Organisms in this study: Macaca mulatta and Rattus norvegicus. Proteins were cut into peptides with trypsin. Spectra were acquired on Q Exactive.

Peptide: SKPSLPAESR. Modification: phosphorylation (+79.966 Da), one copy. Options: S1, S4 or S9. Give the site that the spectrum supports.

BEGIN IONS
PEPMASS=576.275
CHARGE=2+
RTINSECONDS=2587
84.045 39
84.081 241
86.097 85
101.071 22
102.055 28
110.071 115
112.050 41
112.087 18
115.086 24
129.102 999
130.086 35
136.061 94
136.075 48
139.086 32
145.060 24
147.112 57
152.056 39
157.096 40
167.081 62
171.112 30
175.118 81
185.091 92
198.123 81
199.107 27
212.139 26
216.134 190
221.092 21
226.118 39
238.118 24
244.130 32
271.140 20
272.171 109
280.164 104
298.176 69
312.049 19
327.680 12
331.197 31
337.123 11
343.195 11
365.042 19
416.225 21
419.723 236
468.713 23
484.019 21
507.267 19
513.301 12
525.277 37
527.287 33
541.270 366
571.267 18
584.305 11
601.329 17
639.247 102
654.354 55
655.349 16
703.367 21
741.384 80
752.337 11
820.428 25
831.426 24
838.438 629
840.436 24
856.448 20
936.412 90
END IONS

Ion evidence (b5 at 513.301, y5 at 639.247 and y6 at 752.337) fits S9, not S4. Putting the modification on S9 matches b2 at 216.134, y5 at 639.247 and y8 at 936.412; putting it on S1 does not. The location is S9: SKPSLPAES[Phospho]R.

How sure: 0.99
Assignments: 84.045: immonium E-H2O, 84.081: immonium K-NH3, 86.097: immonium L/I, 102.055: immonium E, 112.087: immonium R-NH3, 157.096: internal PS-CO, 167.081: internal PS-H2O, 175.118: y1, 185.091: internal PS, 198.123: b2-H2O, 199.107: b2-NH3, 216.134: b2, 271.140: y5-H3PO4^2, 280.164: internal PSL-H2O, 298.176: internal PSL, 327.680: y6-H3PO4^2, 419.723: y8-H3PO4^2, 468.713: y8^2, 513.301: b5, 527.287: precursor-H3PO4^2, 541.270: y5-H3PO4, 639.247: y5, 654.354: y6-H3PO4, 741.384: y7-H3PO4, 752.337: y6, 838.438: y8-H3PO4, 936.412: y8